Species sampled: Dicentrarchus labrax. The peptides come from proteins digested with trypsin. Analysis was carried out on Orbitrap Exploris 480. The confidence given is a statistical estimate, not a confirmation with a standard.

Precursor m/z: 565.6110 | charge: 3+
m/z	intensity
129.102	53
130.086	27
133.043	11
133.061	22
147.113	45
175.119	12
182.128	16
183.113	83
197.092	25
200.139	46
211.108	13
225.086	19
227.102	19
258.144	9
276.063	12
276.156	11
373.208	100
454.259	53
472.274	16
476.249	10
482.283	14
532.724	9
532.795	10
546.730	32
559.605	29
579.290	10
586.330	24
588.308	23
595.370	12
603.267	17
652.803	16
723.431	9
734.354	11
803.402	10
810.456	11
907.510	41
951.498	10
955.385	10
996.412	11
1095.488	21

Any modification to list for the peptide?
Yes. Mods: carbamidomethylation on C4.

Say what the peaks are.
147.113: y1 | 276.156: y2 | 373.208: y3 | 472.274: y4 | 951.498: y8 | 476.249: y8++ | 532.795: y9++ | 734.354: y12++ | 129.102: y1-H2O | 130.086: y1-NH3 | 258.144: y2-H2O | 454.259: y4-H2O | 588.308: y10-NH3++ | 211.108: b2-NH3 | 955.385: b8-H2O | 546.730: b9-H2O++ | 603.267: b10-H2O++ | 652.803: b11-H2O++ | 200.139: a2 | 559.605: p-H2O+++ | 227.102: internal-PE | 276.063: internal-DC(+57.02) | 133.043: imm C(cam)

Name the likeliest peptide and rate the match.
QVDC(+57.02)QLNDHIVPEK - secure

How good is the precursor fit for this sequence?
We calculate m/z 565.6104, so the error is +1.1 ppm.

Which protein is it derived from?
Cystatin kininogen-type domain-containing protein (kng1, A0A8P4KQN8), residues 209 to 222.

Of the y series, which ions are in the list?
y1, y2, y3, y4, y8, y9 and y12.

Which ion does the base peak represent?
The signal at m/z 373.208 is annotated y3: the last 3 residues (PEK), charge 1+.